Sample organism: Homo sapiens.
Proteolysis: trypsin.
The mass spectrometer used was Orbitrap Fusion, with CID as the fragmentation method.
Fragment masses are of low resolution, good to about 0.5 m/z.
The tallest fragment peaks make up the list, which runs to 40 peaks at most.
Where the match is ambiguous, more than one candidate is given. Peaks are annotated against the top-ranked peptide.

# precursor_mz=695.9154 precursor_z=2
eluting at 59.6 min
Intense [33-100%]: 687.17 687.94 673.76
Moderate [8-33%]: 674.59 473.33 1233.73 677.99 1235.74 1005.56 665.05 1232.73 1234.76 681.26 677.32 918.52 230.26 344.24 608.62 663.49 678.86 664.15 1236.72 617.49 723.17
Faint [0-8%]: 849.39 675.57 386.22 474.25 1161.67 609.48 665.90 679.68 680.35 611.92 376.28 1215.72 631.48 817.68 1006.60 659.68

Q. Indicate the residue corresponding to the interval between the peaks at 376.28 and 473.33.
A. The interval measures 97.05 and matches proline (P), residue mass 97.05.

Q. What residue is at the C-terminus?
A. Lysine, symbol K.

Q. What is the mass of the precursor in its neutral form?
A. Taking the proton mass 1.00728 off the m/z and then multiplying by 2 gives 1389.816 Da.

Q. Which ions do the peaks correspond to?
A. 376.28 [y1], 386.22 [b1], 473.33 [y2], 474.25 [y2 M+1], 631.48 [y4], 687.17 [p-18(2+)], 817.68 [b6], 849.39 [y6], 918.52 [b7], 1005.56 [y8], 1006.60 [y8 M+1]

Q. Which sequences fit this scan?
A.
1. [+229.1629]-RGVSMGTPK[+229.1629] (prob. 0.99)